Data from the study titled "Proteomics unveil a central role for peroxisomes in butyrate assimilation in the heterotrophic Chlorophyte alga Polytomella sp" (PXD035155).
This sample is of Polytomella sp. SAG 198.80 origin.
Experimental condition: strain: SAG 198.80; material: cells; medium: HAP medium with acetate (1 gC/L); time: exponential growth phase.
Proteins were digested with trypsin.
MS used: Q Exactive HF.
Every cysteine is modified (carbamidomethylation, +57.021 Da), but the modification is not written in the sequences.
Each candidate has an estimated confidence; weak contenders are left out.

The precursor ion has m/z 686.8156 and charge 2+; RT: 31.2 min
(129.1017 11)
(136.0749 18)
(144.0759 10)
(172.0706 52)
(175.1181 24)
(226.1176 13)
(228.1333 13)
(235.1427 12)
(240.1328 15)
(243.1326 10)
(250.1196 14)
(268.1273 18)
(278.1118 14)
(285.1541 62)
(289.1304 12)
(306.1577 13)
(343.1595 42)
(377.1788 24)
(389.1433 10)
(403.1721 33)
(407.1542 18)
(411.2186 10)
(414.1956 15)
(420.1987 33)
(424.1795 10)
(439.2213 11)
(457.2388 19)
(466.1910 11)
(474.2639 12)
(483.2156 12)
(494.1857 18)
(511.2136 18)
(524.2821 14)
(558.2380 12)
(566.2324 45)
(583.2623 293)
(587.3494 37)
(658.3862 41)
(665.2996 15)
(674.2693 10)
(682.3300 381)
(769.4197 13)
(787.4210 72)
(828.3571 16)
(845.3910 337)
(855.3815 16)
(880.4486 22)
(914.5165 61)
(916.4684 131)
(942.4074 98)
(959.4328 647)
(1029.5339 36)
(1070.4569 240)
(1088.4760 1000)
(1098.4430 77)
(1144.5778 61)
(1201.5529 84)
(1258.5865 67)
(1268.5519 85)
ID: NGLENYVYNMR (prob. 0.99)
Modified residues: none
Formula: C59H89N17O19S
Calculated mass: 1371.6241 Da
Mass error: -5.5 ppm
Intensity explained: 80%
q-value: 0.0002
Fragment matches: 175.1181 is y1, 306.1577 is y2, 420.1987 is y3, 583.2623 is y4, 682.3300 is y5, 845.3910 is y6, 959.4328 is y7, 1088.4760 is y8, 1201.5529 is y9, 1258.5865 is y10, 172.0706 is b2, 285.1541 is b3, 414.1956 is b4, 289.1304 is y2-17, 403.1721 is y3-17, 566.2324 is y4-17, 665.2996 is y5-17, 942.4074 is y7-17, 1070.4569 is y8-18, 268.1273 is b3-17, 511.2136 is b5-17, 674.2693 is b6-17, 144.0759 is a2, 243.1326 is LE internal, 278.1118 is NY internal, 377.1788 is NYV internal, 389.1433 is ENY-18 internal, 407.1542 is ENY internal, 136.0749 is immonium Y
Apparently also in the isolation window: LNDLEEALQQAK, 2+, precursor 686.35. Ions: 228.1333 is b2, 343.1595 is b3, 474.2639 is y4, 587.3494 is y5, 658.3862 is y6, 787.4210 is y7, 916.4684 is y8, 1144.5778 is y10